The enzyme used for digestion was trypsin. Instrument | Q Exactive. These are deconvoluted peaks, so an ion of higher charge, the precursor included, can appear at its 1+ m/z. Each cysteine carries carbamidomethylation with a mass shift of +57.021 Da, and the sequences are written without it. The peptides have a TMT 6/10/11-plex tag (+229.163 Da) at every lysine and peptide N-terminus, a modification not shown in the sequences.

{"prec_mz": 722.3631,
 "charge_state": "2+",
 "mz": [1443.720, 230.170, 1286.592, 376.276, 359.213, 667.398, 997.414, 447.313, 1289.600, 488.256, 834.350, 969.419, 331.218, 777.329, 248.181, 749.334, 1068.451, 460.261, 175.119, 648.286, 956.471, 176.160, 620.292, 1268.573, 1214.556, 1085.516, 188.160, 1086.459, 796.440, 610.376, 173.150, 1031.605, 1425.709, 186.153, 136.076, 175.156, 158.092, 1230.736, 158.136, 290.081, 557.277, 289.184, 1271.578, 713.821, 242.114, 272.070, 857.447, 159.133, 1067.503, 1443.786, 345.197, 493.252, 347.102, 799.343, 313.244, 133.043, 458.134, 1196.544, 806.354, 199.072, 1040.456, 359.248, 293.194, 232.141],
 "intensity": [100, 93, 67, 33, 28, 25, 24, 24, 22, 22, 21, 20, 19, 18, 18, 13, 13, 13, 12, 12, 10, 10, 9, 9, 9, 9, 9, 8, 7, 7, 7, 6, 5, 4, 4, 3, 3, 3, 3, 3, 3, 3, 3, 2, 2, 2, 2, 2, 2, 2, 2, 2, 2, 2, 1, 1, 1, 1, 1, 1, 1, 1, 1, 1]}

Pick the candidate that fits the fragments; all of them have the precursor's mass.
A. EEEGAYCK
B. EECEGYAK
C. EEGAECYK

Which one? B, EECEGYAK.

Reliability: 99%
Fragment annotation:
376.276 → y1
447.313 → y2
610.376 → y3
667.398 → y4
796.440 → y5
956.471 → y6
1085.516 → y7
359.213 → b1
488.256 → b2
648.286 → b3
777.329 → b4
834.350 → b5
997.414 → b6
1068.451 → b7
359.248 → y1-NH3
1067.503 → y7-H2O
331.218 → a1
460.261 → a2
620.292 → a3
749.334 → a4
806.354 → a5
969.419 → a6
1040.456 → a7
1443.720 → precursor
347.102 → int CEG
133.043 → Imm-C(cam)
136.076 → Imm-Y
230.170 → cleaved tag